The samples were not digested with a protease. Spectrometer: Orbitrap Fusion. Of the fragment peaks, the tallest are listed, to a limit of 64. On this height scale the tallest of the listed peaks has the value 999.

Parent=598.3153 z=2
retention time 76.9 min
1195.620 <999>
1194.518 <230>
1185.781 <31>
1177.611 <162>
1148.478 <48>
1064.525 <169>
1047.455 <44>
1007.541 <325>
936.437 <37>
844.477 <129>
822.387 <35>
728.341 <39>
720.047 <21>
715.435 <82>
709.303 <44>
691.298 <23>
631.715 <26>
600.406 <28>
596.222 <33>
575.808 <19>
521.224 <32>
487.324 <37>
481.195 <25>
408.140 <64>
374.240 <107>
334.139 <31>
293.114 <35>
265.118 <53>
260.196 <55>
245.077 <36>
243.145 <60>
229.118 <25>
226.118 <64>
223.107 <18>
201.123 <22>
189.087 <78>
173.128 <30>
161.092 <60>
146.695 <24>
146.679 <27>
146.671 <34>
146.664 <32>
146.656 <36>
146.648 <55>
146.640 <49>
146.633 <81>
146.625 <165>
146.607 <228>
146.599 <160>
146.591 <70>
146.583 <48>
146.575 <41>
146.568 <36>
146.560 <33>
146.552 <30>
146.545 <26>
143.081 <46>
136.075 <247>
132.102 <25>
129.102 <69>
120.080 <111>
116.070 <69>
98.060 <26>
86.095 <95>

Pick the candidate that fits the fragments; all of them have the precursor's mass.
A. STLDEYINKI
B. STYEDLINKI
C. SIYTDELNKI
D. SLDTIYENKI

Pick B, STYEDLINKI. The number of matched b and y ions is 10 for A, 15 for B, 9 for C and 7 for D.

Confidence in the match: 0.99
Annotation:
m/z 86.095: imm L/I
m/z 132.102: y1
m/z 136.075: imm Y
m/z 161.092: a2
m/z 189.087: b2
m/z 260.196: y2
m/z 334.139: b3-H2O
m/z 374.240: y3
m/z 408.140: int. YED
m/z 481.195: b4
m/z 487.324: y4
m/z 521.224: int. YEDL
m/z 596.222: b5
m/z 600.406: y5
m/z 691.298: b6-H2O
m/z 709.303: b6
m/z 715.435: y6
m/z 822.387: b7
m/z 844.477: y7
m/z 936.437: b8
m/z 1007.541: y8
m/z 1064.525: b9
m/z 1195.620: precursor